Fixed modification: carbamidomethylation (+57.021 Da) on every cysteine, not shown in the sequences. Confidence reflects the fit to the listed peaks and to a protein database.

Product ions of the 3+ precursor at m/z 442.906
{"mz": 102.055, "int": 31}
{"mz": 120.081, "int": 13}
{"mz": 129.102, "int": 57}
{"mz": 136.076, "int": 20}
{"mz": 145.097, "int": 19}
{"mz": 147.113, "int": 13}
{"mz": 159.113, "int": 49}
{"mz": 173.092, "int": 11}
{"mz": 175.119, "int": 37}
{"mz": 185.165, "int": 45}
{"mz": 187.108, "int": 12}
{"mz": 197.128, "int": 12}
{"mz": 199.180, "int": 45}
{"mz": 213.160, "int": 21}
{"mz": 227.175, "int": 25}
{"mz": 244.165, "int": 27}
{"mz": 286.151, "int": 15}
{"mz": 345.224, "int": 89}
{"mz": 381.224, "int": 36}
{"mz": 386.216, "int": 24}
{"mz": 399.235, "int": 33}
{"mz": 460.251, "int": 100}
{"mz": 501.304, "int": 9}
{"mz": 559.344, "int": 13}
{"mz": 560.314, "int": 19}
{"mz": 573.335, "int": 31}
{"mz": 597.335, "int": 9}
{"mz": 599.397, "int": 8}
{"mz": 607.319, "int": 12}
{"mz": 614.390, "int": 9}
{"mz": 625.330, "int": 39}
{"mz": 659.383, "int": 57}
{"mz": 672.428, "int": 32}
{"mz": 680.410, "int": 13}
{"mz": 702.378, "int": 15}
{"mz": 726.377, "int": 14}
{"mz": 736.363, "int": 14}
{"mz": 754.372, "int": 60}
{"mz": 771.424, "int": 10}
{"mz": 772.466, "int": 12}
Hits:
  ERLPEEIDGLR | 99%
Molecular formula: C56H95N17O20
Calculated monoisotopic mass: 1325.6939 Da
Bond coverage: 7 of 10
Source protein: 3-hydroxyanthranilate 3,4-dioxygenase (v1g178517, A7RIT9)
Species: Nematostella vectensis
Explained peaks: 175.119 y1 | 345.224 y3 | 460.251 y4 | 573.335 y5 | 702.378 y6 | 286.151 b2 | 399.235 b3 | 625.330 b5 | 754.372 b6 | 381.224 b3-H2O | 607.319 b5-H2O | 736.363 b6-H2O | 102.055 a1 | 597.335 a5 | 726.377 a6

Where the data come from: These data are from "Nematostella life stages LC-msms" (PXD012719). Source organism: Nematostella vectensis. The peptides come from proteins digested with trypsin. Setup: Q Exactive, HCD.